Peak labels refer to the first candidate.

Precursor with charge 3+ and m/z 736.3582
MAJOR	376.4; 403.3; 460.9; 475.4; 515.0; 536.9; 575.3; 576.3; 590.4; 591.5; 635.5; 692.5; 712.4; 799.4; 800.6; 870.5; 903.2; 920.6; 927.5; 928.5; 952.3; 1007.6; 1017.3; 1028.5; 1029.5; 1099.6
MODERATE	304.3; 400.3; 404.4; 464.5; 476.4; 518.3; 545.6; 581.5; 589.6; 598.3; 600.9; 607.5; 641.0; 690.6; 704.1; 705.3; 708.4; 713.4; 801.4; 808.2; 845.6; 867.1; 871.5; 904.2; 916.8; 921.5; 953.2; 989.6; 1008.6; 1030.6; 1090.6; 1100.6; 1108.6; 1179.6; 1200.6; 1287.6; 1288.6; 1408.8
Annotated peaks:
mz,ion
304.3,y2
376.4,b1
400.3,y7(2+)
403.3,y3
404.4,y3 iso1
464.5,y9(2+)
475.4,b2
476.4,b2 iso1
515.0,y10(2+)
518.3,y4
575.3,y5
576.3,y5 iso1
590.4,b3
591.5,b3 iso1
600.9,y12(2+)
641.0,b9(2+)
712.4,y6
713.4,y6 iso1
799.4,y7
800.6,y7 iso1
845.6,b14(2+)
867.1,y16(2+)
870.5,y8
871.5,y8 iso1
903.2,b15(2+)
916.8,y17(2+)
920.6,b5
921.5,b5 iso1
927.5,y9
928.5,y9 iso1
952.3,b16(2+)
989.6,b6-18
1007.6,b6
1008.6,b6 iso1
1017.3,b17(2+)
1028.5,y10
1029.5,y10 iso1
1090.6,b7-18
1099.6,y11
1100.6,y11 iso1
1108.6,b7
1179.6,b8
1200.6,y12
1287.6,y13
1288.6,y13 iso1
1408.8,b11
Possible identities:
  [iTRAQ8plex]-AVDQW[Oxidation]STATGASHGDVER 0.70
Precursor neutral mass: 2206.053 Da

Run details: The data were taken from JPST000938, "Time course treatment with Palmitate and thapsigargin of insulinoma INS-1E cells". The material is from Rattus rattus. Experimental condition: material: INS-1E insulinoma cells; strain: INS-1E. Digestion of the proteins employed trypsin. Spectra were recorded on LTQ Orbitrap Velos using CID fragmentation. The fragment scans are low resolution (about ±0.5 m/z).